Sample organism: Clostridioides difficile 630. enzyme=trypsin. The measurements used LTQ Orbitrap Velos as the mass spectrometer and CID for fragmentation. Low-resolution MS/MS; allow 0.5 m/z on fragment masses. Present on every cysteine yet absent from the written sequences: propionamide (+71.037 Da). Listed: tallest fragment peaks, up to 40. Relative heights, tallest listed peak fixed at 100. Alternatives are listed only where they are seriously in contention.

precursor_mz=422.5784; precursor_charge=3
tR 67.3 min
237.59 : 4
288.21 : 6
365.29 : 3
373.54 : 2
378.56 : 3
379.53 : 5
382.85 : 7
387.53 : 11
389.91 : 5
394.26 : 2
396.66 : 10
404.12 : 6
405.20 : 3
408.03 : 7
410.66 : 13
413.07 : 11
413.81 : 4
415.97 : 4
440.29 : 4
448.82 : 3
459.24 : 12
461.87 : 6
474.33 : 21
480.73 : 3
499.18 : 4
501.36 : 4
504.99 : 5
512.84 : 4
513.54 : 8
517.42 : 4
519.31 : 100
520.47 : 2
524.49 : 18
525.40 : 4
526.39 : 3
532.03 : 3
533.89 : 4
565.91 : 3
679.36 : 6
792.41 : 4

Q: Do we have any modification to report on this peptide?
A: No modification to report.

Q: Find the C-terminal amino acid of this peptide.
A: Arginine, symbol R.

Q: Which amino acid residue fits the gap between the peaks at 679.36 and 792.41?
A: Subtraction gives 113.05, which matches the residue mass of leucine or isoleucine (L/I) (113.08).

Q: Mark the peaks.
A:
474.33: y4
387.53: y3 or b7-H2O++
396.66: b7++
679.36: b6
288.21: y2
440.29: b8++
792.41: b7

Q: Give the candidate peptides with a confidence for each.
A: TIHPETLSVLR
Confidence: 99%